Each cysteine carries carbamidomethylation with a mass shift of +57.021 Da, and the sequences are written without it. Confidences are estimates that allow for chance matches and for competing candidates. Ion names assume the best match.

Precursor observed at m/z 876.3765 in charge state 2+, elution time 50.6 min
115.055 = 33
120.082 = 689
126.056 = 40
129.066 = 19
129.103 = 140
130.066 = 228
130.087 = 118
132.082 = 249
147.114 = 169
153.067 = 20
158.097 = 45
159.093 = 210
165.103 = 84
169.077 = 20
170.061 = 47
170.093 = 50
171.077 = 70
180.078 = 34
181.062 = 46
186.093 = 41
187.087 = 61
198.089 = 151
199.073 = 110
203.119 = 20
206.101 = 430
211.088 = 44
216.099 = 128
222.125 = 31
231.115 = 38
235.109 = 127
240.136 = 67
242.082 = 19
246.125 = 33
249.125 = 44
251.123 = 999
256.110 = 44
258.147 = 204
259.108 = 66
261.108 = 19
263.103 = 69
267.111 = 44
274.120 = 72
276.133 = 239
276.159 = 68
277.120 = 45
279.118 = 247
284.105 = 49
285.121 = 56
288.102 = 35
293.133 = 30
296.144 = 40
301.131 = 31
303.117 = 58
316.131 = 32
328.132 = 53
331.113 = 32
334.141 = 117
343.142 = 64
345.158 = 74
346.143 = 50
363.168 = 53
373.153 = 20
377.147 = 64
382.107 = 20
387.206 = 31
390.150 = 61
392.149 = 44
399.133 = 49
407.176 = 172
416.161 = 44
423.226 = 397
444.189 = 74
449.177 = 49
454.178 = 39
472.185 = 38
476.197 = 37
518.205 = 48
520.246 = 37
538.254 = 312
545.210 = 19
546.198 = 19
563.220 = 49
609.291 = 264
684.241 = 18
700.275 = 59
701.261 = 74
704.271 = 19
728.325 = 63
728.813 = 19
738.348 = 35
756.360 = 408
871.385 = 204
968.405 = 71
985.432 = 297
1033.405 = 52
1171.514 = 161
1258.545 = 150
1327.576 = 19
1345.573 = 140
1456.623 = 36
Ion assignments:
ion	m/z
immonium F	120.082
y1-H2O	129.103
y1-NH3	130.087
y1	147.114
immonium W	159.093
internal-QS-H2O	198.089
internal-QS	216.099
internal-DF-CO	235.109
internal-SW-CO	246.125
internal-FE-CO	249.125
a2	251.123
internal-SW-H2O	256.110
y2-H2O	258.147
internal-FE-H2O	259.108
b2-H2O	261.108
internal-DF	263.103
internal-SW	274.120
internal-FQ	276.133
y2	276.159
internal-FE	277.120
b2	279.118
internal-WN	301.131
internal-DFA	334.141
internal-FQS-H2O	345.158
internal-FQS	363.168
internal-NDF	377.147
b3-NH3	390.150
internal-DFE	392.149
b3	407.176
internal-WND	416.161
y3	423.226
b4-H2O	476.197
y4-H2O	520.246
y4	538.254
y5	609.291
y12-NH3^2	728.813
y6-H2O	738.348
y6	756.360
y7	871.385
y8-NH3	968.405
y8	985.432
y9	1171.514
y10	1258.545
y11-H2O	1327.576
y11	1345.573
Proposed peptides:
  MFQSSWNDFADFEK (high)
Mods: none
Molecular formula: C80H106N18O25S
Calculated monoisotopic mass: 1750.7297 Da
Cleavages seen: 12 of 13
Protein: Polyunsaturated fatty acid 5-lipoxygenase (ALOX5, P09917)
Protein positions: 197-210
Taxon: Homo sapiens
Residues the ladder does not order: M1-F2

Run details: Species: Homo sapiens. Peptide fragmentation: HCD.